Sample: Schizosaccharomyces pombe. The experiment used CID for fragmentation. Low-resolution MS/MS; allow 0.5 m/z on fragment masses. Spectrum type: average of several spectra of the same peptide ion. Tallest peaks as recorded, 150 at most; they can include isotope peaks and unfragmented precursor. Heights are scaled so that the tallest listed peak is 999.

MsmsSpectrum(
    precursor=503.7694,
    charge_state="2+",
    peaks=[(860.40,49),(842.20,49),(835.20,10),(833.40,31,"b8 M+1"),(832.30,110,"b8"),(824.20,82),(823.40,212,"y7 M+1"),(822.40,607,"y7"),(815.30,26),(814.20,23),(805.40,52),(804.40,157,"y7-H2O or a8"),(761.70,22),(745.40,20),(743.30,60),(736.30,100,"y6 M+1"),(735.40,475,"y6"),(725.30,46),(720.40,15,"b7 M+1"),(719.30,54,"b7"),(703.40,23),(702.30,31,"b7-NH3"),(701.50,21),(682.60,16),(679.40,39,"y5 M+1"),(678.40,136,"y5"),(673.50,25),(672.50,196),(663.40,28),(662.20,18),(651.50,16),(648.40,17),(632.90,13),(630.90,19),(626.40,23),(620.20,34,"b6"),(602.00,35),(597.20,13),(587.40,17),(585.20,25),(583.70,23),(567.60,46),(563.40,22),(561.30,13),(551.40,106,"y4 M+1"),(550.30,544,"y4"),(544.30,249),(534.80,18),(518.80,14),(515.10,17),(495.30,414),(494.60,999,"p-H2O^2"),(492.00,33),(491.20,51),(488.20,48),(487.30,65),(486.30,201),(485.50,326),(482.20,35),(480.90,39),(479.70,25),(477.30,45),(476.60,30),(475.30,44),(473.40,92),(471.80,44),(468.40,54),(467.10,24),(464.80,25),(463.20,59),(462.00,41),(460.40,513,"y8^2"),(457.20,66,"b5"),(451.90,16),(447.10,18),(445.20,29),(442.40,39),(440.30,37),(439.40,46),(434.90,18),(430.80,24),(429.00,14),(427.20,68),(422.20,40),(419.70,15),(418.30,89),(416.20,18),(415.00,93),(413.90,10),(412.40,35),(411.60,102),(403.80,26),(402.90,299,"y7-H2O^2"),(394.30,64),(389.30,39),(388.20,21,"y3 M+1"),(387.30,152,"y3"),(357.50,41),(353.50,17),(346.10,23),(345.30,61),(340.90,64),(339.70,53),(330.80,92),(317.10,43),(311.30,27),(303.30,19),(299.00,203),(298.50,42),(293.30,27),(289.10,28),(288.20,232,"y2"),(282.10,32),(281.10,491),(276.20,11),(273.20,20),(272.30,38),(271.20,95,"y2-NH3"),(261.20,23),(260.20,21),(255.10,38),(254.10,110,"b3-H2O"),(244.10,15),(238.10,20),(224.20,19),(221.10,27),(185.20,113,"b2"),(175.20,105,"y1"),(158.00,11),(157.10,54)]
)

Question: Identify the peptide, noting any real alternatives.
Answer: {"SPSGQYVIR": "99%"}

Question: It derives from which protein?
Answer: Charged multivesicular body protein 7 (cmp7, O94730), residues 150 to 158.

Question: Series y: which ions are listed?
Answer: y1, y2, y3, y4, y5, y6, y7 and y8.